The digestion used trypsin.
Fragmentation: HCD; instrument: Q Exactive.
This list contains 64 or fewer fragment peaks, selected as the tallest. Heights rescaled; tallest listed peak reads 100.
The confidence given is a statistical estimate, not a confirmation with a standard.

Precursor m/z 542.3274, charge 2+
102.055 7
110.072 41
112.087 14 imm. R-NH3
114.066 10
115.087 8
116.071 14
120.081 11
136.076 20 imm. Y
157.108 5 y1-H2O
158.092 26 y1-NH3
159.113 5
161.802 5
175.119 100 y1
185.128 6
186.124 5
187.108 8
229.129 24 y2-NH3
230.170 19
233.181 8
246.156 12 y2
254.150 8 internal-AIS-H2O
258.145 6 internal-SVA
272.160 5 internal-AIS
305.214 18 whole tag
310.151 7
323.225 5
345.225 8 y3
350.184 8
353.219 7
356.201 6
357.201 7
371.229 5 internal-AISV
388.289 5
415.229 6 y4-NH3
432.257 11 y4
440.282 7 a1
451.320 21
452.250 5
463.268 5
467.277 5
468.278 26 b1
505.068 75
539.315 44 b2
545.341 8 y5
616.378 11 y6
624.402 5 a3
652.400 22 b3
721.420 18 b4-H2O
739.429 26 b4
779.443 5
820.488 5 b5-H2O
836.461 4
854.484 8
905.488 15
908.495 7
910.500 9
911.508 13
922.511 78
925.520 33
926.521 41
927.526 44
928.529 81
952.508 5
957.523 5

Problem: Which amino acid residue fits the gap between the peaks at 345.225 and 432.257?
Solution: Delta = 87.032; match: serine (S) (residue mass 87.032).

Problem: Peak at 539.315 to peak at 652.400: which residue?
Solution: For a gap of 113.085, the match is leucine or isoleucine (L/I), with residue mass 113.084.

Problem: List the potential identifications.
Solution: [TMTpro]-YAISVAR 99%

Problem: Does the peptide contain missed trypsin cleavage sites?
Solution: Count: 0.

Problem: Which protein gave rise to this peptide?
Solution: Plastin-1 (PLS1, Q14651), residues 586 to 592.

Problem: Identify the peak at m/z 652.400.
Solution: At m/z 652.400: b3, corresponding to the first 3 residues (YAI), charge 1+.